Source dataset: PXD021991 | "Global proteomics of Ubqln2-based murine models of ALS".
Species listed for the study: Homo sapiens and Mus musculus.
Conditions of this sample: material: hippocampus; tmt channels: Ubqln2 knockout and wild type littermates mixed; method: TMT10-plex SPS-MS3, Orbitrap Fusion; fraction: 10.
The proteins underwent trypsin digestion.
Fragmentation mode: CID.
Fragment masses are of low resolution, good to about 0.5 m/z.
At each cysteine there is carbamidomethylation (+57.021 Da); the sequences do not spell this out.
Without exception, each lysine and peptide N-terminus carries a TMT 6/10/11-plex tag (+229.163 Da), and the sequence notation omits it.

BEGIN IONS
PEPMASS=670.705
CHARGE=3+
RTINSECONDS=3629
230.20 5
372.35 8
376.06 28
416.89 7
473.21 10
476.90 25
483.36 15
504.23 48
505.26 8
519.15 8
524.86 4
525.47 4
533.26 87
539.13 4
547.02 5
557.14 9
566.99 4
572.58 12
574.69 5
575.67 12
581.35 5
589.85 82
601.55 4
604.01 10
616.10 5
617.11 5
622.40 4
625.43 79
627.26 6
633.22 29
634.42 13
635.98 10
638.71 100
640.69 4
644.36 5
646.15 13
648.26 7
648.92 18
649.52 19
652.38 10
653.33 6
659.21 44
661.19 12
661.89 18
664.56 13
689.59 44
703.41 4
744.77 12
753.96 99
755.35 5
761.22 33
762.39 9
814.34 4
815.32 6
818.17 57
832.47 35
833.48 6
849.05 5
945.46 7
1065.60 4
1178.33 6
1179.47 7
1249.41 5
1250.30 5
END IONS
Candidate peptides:
1. VHAENGDLIAQEQK - 0.99
Mods: only the fixed ones
Formula: C81[13C]8H146N22[15N]2O28
Monoisotopic mass: 2009.0947 Da
Bond coverage: 7 of 13
Cleavage: one end was not made by the enzyme
Peak assignments: y1 at 376.06; y6++ at 473.21; b7++ at 476.90; y2 at 504.23; y2 13C at 505.26; b3-H2O at 519.15; b8++ at 533.26; b9++ at 589.85; b10++ at 625.43; y3 at 633.22; b4-H2O at 648.26; b11++ at 689.59; b12-H2O++ at 744.77; b12++ at 753.96; y4 at 761.22; y4 13C at 762.39; y5-H2O at 814.34; y5-NH3 at 815.32; b13++ at 818.17; y5 at 832.47; y5 13C at 833.48; y6 at 945.46; b8 at 1065.60; b9 at 1178.33; b10 at 1249.41